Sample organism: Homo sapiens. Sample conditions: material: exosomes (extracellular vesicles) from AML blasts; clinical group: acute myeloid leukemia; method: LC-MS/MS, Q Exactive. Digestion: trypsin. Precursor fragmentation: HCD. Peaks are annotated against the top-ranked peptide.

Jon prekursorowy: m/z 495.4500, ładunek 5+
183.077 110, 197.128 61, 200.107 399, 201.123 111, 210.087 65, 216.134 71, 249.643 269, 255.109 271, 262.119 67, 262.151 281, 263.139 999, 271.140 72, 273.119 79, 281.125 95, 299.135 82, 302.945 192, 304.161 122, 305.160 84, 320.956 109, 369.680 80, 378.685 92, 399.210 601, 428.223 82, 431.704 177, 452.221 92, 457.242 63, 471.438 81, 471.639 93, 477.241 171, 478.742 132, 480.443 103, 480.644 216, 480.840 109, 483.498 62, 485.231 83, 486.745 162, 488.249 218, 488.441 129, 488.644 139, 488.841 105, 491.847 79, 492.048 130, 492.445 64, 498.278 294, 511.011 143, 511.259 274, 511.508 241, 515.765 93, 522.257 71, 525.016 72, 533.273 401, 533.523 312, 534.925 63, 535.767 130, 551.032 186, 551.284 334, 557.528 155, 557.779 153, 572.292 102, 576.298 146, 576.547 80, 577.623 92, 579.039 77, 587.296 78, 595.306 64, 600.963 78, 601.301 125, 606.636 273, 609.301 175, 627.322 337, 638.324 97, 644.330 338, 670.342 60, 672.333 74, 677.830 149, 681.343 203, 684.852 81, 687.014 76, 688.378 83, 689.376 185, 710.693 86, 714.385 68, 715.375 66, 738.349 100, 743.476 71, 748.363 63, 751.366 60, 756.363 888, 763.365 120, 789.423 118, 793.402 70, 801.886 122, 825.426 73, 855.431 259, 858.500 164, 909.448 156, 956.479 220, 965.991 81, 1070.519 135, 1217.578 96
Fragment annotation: y2 = 262.151, y3 = 399.210, y3++ = 200.107, y4 = 498.278, y4++ = 249.643, y5 = 627.322, y6 = 756.363, y6++ = 378.685, y7 = 855.431, y7++ = 428.223, y8 = 956.479, y8++ = 478.742, y9 = 1070.519, y9++ = 535.767, y10 = 1217.578, y10++ = 609.301, y11++ = 677.830, y11+++ = 452.221, y12++ = 751.366, y13++ = 801.886, y13+++ = 534.925, y14+++ = 577.623, y15++ = 909.448, y15+++ = 606.636, y16++ = 965.991, y16+++ = 644.330, y17+++ = 687.014, y18+++ = 710.693, b3 = 273.119, y5-H2O++ = 305.160, y6-H2O = 738.349, y6-H2O++ = 369.680, b3-H2O = 255.109, b7-H2O = 638.324, b11-H2O++ = 551.284, p-H2O^5 = 491.847, p-NH3^5 = 492.048, internal LS = 201.123, internal SK = 216.134, internal FN = 262.119, internal AAQ = 271.140
Possible peptides:
#1 GNTAAQLSKTFHFNTVEEVHSR [0.99]
Chemical formula: C107H165N33O35
Calculated mass: 2472.2146 Da
Precursor mass error: -0.4 ppm
Source protein: Leukocyte elastase inhibitor (SERPINB1, P30740)
Protein positions: 48-69
Order taken from the database: G1-T3, S21-R22